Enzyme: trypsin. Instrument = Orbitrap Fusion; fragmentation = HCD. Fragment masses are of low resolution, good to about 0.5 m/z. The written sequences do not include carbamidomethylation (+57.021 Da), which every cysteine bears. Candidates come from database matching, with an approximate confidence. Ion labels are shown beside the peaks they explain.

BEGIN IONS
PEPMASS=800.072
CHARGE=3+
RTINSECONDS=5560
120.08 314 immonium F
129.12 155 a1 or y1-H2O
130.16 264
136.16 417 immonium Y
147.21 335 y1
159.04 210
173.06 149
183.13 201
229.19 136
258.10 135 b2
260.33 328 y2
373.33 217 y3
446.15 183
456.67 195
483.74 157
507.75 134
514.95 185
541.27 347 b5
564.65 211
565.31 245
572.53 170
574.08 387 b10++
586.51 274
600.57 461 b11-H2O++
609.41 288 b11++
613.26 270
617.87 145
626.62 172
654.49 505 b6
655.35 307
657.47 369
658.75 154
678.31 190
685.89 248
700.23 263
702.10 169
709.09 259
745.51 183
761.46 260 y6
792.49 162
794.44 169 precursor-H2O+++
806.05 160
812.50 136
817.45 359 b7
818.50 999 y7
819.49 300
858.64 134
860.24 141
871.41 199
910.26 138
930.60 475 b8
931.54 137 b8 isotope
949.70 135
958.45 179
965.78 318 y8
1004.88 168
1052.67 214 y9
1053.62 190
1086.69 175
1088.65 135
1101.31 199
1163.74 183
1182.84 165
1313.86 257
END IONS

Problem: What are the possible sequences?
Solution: RTPGELYLDTAESFGCDLLIK (prob. 0.99)

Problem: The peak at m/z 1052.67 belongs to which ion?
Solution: The peak at m/z 1052.67 is the ion y9, which here means the last 9 residues (SFGCDLLIK), charge 1+.

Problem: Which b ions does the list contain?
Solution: b2, b5, b6, b7, b8, b10 and b11.

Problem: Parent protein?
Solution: Universal stress protein (BK022_10360, A0A1S1P5Z4), residues 235 to 255.